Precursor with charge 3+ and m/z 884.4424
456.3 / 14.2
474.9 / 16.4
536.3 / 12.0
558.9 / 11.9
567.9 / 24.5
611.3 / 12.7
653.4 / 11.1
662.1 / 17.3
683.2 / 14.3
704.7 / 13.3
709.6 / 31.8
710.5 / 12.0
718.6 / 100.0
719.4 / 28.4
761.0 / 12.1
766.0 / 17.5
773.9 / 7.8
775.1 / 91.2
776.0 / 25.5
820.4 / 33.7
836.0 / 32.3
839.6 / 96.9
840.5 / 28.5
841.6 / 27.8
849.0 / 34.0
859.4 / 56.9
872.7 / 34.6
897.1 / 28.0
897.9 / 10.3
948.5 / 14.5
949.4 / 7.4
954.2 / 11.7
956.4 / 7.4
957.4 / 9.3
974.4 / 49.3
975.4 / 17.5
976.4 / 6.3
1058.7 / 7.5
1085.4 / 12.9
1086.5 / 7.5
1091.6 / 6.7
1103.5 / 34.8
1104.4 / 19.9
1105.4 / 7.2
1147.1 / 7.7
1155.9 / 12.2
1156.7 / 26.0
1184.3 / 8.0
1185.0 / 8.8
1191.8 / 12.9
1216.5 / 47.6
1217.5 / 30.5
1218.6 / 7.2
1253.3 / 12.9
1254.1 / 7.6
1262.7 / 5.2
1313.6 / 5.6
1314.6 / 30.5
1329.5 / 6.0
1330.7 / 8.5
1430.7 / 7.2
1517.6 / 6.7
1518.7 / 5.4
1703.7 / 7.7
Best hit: LRHEFHKWSTIIEN(+0.98)NFQEGHK
Conf.: strong, 95%
Calculated mass: 2650.3041 Da | Error: +0.5 ppm | Explained intensity: 71% | Backbone bonds with an ion: 17 of 20 | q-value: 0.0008 | Protein: Interferon-induced GTP-binding protein Mx1 (MX1, P20591) | Residues: 407-427 | Precursor neutral mass: 2650.305 Da
Fragment assignments: b7++ 474.9 | b4 536.3 | b8++ 567.9 | b9++ or y15+++ 611.3 | b10++ 662.1 | b5 683.2 | b11-H2O++ 709.6 | b11++ 718.6 | b12-H2O++ 766.0 | b12++ 775.1 | b6 820.4 | b20+++ 836.0 | b13++ 839.6 | y7 859.4 | b14++ 897.1 | b7 948.5 | b7 iso1 949.4 | b15++ 954.2 | y8-H2O 956.4 | y8-NH3 957.4 | y8 974.4 | y8 iso1 975.4 | y17++ 1058.7 | y9-H2O 1085.4 | b17++ 1091.6 | y9 1103.5 | y9 iso1 1104.4 | b18-H2O++ 1147.1 | b18++ 1155.9 | b19++ 1185.0 | y19++ 1191.8 | y10 1216.5 | y10 iso1 1217.5 | b20++ 1253.3 | y11 1329.5 | y12 1430.7 | y13 1517.6 | y13 iso1 1518.7 | y14 1703.7

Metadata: The origin of the sample is Homo sapiens. The sample: strain: 293T; material: cell lysate; extract: streptavidin affinity purification. Cleavage enzyme: trypsin. The mass spectrometer was LTQ Orbitrap Velos. Fragment m/z values are accurate only to about 0.5.